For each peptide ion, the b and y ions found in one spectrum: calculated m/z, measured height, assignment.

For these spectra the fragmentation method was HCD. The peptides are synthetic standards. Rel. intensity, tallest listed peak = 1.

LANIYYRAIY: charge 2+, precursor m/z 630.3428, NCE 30
-----
182.081 | 0.12 y1
185.128 | 0.31 b2
295.165 | 0.02 y2
299.171 | 0.58 b3
412.255 | 0.11 b4
447.745 | 0.03 b7(2+)
483.264 | 0.03 b8(2+)
522.303 | 0.10 y4
575.319 | 0.01 b5
685.367 | 0.34 y5
848.430 | 1.00 y6
894.483 | 0.08 b7
961.514 | 0.21 y7
965.520 | 0.14 b8
1075.557 | 0.34 y8
1078.604 | 0.06 b9
1146.594 | 0.13 y9
-----

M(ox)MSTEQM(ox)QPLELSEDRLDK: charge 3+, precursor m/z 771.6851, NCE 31
-----
147.113 | 0.19 y1
262.140 | 0.10 y2
266.166 | 0.05 y4(2+)
279.083 | 0.75 b2
366.115 | 0.18 b3
375.224 | 0.04 y3
431.717 | 0.07 y7(2+)
467.163 | 0.03 b4
488.259 | 0.13 y8(2+)
531.325 | 0.27 y4
552.780 | 0.07 y9(2+)
596.205 | 0.11 b5
646.352 | 0.22 y5
657.849 | 0.42 y11(2+)
721.878 | 0.09 y12(2+)
724.264 | 0.18 b6
775.394 | 0.20 y6
795.396 | 0.11 y13(2+)
859.425 | 0.09 y14(2+)
862.427 | 0.80 y7
871.299 | 0.05 b7
923.946 | 0.10 y15(2+)
974.470 | 0.15 y16(2+)
975.511 | 0.80 y8
999.358 | 0.14 b8
1017.986 | 0.48 y17(2+)
1104.553 | 0.59 y9
1217.637 | 0.18 y10
1314.690 | 1.00 y11
1442.749 | 0.10 y12
-----

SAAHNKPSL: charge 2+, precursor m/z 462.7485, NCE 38
-----
110.071 | 1.00 imm(H)
132.102 | 0.19 y1
159.076 | 0.86 b2
219.134 | 0.23 y2
316.187 | 0.68 y3
348.195 | 0.47 y6(2+)
353.685 | 0.07 b7(2+)
367.172 | 0.22 b4
383.714 | 0.13 y7(2+)
419.233 | 0.10 y8(2+)
444.282 | 0.21 y4
481.215 | 0.24 b5
558.325 | 0.19 y5
609.310 | 0.17 b6
766.421 | 0.10 y7
-----